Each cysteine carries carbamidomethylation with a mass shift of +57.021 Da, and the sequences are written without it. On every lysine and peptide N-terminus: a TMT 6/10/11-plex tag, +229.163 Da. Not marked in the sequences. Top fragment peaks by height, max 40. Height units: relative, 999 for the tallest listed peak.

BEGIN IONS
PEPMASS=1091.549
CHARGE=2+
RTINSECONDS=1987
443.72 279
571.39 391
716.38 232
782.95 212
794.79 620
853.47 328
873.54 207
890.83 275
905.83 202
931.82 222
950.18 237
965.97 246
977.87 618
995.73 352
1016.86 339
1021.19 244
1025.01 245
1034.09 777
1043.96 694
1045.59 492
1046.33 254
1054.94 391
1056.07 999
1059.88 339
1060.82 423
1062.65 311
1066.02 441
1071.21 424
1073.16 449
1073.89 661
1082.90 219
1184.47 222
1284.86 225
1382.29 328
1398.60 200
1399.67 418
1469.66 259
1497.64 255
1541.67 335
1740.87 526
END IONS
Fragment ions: 571.39 is y7 or b5 | 853.47 is b9-H2O | 1469.66 is y21 | 1184.47 is b14 | 1082.90 is parent-H2O²⁺ | 1398.60 is y20
Possible sequences: {"GAAAAAAASGAAGGGGGGAGAGAPGGGR": "60%"}
Precursor neutral mass: 2181.083 Da

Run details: Origin (species): Homo sapiens. Experimental condition: fraction: 17. Proteolytic enzyme: trypsin. MS2 spectra: CID, acquired on Orbitrap Fusion Lumos. MS2 resolution: low (0.5 m/z tolerance).